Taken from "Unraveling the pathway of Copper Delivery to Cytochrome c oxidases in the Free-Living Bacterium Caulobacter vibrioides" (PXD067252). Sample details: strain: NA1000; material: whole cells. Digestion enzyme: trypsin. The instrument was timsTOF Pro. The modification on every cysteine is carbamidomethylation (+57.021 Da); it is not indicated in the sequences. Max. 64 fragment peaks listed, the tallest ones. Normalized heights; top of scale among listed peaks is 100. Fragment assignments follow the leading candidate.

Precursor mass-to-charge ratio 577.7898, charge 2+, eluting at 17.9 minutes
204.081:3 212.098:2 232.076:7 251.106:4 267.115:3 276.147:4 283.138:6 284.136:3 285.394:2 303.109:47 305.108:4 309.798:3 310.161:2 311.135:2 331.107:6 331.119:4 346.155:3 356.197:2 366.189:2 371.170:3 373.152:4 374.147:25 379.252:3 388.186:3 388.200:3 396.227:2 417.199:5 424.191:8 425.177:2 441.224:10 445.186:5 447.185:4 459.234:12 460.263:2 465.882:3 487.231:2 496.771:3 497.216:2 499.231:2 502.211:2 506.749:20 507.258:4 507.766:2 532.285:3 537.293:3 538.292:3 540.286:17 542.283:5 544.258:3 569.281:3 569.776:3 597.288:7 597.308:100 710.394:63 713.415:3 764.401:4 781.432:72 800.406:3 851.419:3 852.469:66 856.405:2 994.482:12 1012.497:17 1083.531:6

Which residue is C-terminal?
R (arginine).

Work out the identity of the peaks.
204.081: AC-CO internal
232.076: AC internal
303.109: b3
346.155: a4
374.147: b4
424.191: y3-NH3
441.224: y3
445.186: b5
506.749: y9++
540.286: y4
569.281: precursor-NH3++
597.288: b7-H2O
597.308: y5
710.394: y6
764.401: y7-NH3
781.432: y7
851.419: b9
852.469: y8
994.482: y9-H2O
1012.497: y9
1083.531: y10

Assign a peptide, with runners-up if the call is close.
AACAALGVHER 0.99

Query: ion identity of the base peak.
The peak at m/z 597.308 belongs to y5, i.e. the last 5 residues (GVHER), charge 1+.

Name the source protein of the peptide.
Antibiotic biosynthesis monooxygenase family protein (CCNA_00194, A0A0H3C5D2), residues 77 to 87.